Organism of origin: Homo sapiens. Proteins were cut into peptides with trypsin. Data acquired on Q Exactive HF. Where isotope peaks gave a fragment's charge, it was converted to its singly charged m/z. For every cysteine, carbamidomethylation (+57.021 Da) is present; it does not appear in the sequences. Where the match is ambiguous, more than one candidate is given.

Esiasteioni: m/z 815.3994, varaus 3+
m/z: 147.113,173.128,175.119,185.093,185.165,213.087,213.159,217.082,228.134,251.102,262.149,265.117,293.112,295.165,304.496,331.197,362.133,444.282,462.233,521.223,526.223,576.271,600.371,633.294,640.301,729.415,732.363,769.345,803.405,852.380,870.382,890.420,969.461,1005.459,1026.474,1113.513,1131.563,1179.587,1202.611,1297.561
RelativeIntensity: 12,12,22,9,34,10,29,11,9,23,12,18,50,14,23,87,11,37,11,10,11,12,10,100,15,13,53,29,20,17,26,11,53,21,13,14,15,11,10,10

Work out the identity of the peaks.
y1 +K 147.113
y3 +PS 331.197
y4 +L 444.282
y6 +GV 600.371
y7 +E 729.415
y12 1202.611
b6 640.301
b7 +E 769.345
b8 +T 870.382
b9 +V 969.461
b10 +G 1026.474
b11 +S 1113.513
b8-H2O 852.380

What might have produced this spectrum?
REEGPAETVGSEASDTVEGVLPSK, 0.99

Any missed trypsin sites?
n = 1; after R1.

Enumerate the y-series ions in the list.
y1, y3, y4, y6, y7 and y12.

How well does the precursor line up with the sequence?
m/z (calc) = 815.3978; error = +2.0 ppm.

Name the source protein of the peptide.
Death-inducer obliterator 1 (DIDO1, Q9BTC0), residues 193 to 216.